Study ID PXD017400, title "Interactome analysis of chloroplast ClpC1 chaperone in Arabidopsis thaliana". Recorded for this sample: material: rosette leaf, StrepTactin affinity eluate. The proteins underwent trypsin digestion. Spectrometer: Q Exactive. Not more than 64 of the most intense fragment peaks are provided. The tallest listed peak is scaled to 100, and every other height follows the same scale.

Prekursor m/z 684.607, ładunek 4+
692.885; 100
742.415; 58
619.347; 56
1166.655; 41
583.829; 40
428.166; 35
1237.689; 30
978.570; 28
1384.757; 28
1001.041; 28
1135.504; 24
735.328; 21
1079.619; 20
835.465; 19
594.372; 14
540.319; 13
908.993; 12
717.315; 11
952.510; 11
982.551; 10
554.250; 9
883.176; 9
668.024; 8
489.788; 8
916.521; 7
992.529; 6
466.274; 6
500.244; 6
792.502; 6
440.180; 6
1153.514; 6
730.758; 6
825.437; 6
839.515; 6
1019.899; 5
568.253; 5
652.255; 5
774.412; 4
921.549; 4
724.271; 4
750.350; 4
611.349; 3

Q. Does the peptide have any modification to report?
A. No.

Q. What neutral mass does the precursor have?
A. Take the m/z, subtract 1.00728, multiply what remains by 4, and you get 2734.399 Da.

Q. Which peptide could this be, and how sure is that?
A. TAGDLNYPSFSVVFASTGEVVKYKR
Certainty: confident, 99%

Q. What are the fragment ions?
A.
466.274	y3
489.788	y8 2+
554.250	b6-H2O
583.829	y10 2+
594.372	y4
619.347	y11 2+
692.885	y12 2+
717.315	b7-H2O
735.328	b7
742.415	y13 2+
792.502	y6
835.465	y15 2+
908.993	y16 2+
921.549	y7
952.510	y17 2+
978.570	y8
992.529	y18-NH3 2+
1001.041	y18 2+
1079.619	y9
1135.504	b11-H2O
1153.514	b11
1166.655	y10
1237.689	y11
1384.757	y12

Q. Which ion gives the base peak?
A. m/z 692.885 = y12 2+; the last 12 residues (FASTGEVVKYKR), charge 2+.

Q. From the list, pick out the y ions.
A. y3, y4, y6, y7, y8, y9, y10, y11, y12, y13, y15, y16, y17 and y18.

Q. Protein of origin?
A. Subtilisin-like protease SBT1.4 (SBT1.4, Q9LVJ1), residues 661 to 685; number of other genes with the same peptide: 2.

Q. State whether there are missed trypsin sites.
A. 2 found, after K22 and K24.